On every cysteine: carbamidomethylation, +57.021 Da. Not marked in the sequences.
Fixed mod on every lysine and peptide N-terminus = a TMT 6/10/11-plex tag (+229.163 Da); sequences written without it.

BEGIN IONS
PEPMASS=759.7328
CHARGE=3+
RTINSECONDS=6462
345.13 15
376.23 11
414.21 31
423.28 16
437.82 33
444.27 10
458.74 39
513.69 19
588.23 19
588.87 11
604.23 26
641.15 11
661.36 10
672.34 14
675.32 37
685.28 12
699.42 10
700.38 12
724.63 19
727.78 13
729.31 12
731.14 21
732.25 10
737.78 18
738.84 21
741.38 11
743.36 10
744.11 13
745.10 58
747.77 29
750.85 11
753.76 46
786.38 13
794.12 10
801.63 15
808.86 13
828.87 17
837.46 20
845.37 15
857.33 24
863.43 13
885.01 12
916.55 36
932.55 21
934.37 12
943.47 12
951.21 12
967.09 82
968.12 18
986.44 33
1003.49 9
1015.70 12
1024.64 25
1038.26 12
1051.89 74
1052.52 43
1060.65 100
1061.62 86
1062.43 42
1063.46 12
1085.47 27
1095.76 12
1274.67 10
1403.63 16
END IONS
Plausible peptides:
- N(+0.98)TSAASTAQLVEATEELRR	confident, 98%
PTMs: deamidation on N1; Molecular formula: C91[13C]4H162N27[15N]O36; Mass error: -2.0 ppm; Share of listed intensity explained: 39%; Cleavages seen: 12 of 18; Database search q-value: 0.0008; From protein: Laminin subunit beta-2 (LAMB2, P55268); Location: 1249-1267; Organism: Homo sapiens; Neutral mass: 2276.177 Da
Interpreted peaks: 967.09 -> y18^2, 1051.89 -> b18^2, 753.76 -> precursor-H2O^3, 675.32 -> b5, 916.55 -> y17^2, 437.82 -> y7^2, 986.44 -> y8-NH3, 604.23 -> b4, 857.33 -> y7-NH3, 837.46 -> y15^2, 588.23 -> b10^2, 737.78 -> b13^2, 1403.63 -> b12, 345.13 -> b1, 845.37 -> b7-H2O, 672.34 -> y11^2, 786.38 -> y6-NH3, 863.43 -> b7, 934.37 -> b8, 685.28 -> y5-NH3, 1274.67 -> b11, 444.27 -> y3, 1003.49 -> y8

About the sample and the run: The sample comes from Homo sapiens. The study engineers an Fc-based transport vehicle binding CD98hc (SLC3A2) to carry antibodies across the blood-brain barrier, and characterises its kinetics and biodistribution in knock-in mice and cynomolgus monkeys. These runs are TMT-multiplexed proteomics of isolated brain vessels (capillaries), likely used to profile membrane transporter targets such as CD98hc at the blood-brain barrier. The runs are two TMT sets, each split into 8 high-pH fractions. The protease used was trypsin. The mass spectrometer used was Orbitrap Fusion, with CID as the fragmentation method. Fragment tolerance: 0.5 m/z.